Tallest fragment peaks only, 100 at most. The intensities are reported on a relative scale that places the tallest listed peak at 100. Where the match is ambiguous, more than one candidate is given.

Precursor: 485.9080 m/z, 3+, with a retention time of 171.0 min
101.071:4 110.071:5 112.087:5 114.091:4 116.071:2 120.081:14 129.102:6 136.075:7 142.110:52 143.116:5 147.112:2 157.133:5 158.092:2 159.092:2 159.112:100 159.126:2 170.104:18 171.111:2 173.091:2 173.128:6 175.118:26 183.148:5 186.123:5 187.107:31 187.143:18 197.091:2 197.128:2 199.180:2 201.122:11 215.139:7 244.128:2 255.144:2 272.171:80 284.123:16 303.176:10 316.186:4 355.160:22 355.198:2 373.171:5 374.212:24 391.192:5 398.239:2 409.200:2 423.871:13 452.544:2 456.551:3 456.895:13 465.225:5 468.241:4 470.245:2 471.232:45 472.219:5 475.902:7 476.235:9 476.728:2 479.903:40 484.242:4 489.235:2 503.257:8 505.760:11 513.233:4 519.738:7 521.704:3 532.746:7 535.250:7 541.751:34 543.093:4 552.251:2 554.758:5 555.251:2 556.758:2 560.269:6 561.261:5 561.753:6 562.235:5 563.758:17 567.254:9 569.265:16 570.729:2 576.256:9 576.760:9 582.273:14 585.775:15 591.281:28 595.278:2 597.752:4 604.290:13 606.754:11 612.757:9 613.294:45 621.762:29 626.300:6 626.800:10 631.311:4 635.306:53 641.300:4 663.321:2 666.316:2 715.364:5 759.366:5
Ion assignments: none
Assignment: not identified
Neutral mass: 1454.702 Da

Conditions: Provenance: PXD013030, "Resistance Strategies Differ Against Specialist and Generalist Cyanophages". Sample conditions: organism: Synechococcus; treatment: cyanophage infection. Protein digestion was performed with trypsin. Fragmentation: HCD; instrument: Q Exactive.